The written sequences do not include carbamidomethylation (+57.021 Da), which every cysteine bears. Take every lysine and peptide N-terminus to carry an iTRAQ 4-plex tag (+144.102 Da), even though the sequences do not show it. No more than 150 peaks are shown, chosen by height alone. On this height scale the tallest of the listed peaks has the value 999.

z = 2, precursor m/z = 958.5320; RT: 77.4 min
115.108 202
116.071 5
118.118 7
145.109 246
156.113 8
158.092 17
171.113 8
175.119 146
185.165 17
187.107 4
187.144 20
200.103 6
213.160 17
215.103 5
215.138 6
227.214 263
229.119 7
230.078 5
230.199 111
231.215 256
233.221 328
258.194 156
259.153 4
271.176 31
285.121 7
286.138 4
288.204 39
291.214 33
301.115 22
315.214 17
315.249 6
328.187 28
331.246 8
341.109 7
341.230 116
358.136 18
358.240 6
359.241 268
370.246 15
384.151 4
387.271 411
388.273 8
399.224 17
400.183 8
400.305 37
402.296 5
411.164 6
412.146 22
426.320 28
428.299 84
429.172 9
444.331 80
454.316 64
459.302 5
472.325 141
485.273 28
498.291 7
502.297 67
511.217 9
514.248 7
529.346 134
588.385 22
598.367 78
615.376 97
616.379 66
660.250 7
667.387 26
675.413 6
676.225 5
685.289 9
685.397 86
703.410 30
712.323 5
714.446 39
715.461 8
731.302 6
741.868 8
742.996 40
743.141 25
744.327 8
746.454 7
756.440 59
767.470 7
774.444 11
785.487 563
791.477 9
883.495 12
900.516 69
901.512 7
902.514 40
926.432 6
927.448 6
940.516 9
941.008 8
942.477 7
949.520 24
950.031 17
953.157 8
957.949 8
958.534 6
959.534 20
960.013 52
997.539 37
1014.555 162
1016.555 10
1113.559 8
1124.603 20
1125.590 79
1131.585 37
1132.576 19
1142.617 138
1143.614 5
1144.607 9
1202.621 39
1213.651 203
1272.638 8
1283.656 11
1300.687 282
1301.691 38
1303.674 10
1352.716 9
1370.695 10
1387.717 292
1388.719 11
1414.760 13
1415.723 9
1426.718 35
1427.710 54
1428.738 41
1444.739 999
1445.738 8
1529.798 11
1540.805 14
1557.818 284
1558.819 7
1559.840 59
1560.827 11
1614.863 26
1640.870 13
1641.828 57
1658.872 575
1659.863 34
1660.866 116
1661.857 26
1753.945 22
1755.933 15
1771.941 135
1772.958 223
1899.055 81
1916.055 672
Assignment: ITIGSSAQNDAVLDVIR (very strong, 99%)
Modifications: only the fixed ones; Calculated mass: 1915.0496 Da; Precursor mass error: -0.1 ppm; Share of listed intensity explained: 77%; Cleavages seen: 16 of 16; Taxon: Neisseria gonorrhoeae; Order not shown by the fragments: none
Fragment assignments: 115.108 (reporter); 145.109 (tag ion); 158.092 (y1-NH3); 171.113 (internal-IG); 175.119 (y1); 185.165 (internal-VL-CO); 187.107 (internal-DV-CO); 187.144 (internal-TI-CO); 200.103 (internal-AQ); 213.160 (internal-VL); 215.103 (internal-DV); 215.138 (internal-TI); 229.119 (internal-LD); 230.078 (internal-ND); 230.199 (a1); 258.194 (b1); 271.176 (y2-NH3); 286.138 (internal-DAV); 288.204 (y2); 301.115 (internal-NDA); 328.187 (internal-VLD); 331.246 (a2); 341.230 (b2-H2O); 358.136 (internal-QND); 359.241 (b2); 370.246 (y3-NH3); 387.271 (y3); 388.273 (y3 isotope); 399.224 (internal-DAVL); 400.183 (internal-NDAV); 429.172 (internal-AQND); 444.331 (a3); 454.316 (b3-H2O); 472.325 (b3); 485.273 (y4-NH3); 502.297 (y4); 529.346 (b4); 598.367 (b5-H2O); 615.376 (y5); 616.379 (y5 isotope); 675.413 (a6); 685.397 (b6-H2O); 703.410 (b6); 714.446 (y6); 746.454 (a7); 756.440 (b7-H2O); 767.470 (y7-H2O); 774.444 (b7); 785.487 (y7); 883.495 (y8-NH3); 900.516 (y8); 901.512 (y8 isotope); 902.514 (b8); 949.520 (p-H2O++); 958.534 (p++); 997.539 (y9-NH3); 1014.555 (y9); 1016.555 (b9); 1113.559 (b10-H2O); 1124.603 (y10-H2O); 1125.590 (y10-NH3); 1131.585 (b10); 1142.617 (y10); 1143.614 (y10 isotope); 1202.621 (b11); 1213.651 (y11); 1300.687 (y12); 1301.691 (y12 isotope); 1370.695 (y13-NH3); 1387.717 (y13); 1388.719 (y13 isotope); 1414.760 (b13); 1426.718 (y14-H2O); 1427.710 (y14-NH3); 1444.739 (y14); 1445.738 (y14 isotope); 1529.798 (b14); 1540.805 (y15-NH3); 1557.818 (y15); 1558.819 (y15 isotope); 1640.870 (y16-H2O); 1641.828 (y16-NH3); 1658.872 (y16); 1659.863 (y16 isotope); 1916.055 (p)

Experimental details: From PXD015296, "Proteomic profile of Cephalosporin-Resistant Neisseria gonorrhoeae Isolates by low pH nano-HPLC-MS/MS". The sample under study is from Neisseria gonorrhoeae. Sample details: material: cells; medium: GC agar; time: 20 h growth; extract: whole-cell lysate, tryptic peptides; itraq channels: reference strain ATCC 49226 (114) and three cephalosporin-resistant clinical isolates (115, 116, 117). The peptides result from digestion with trypsin. The mass spectrometer used for acquisition was Q Exactive.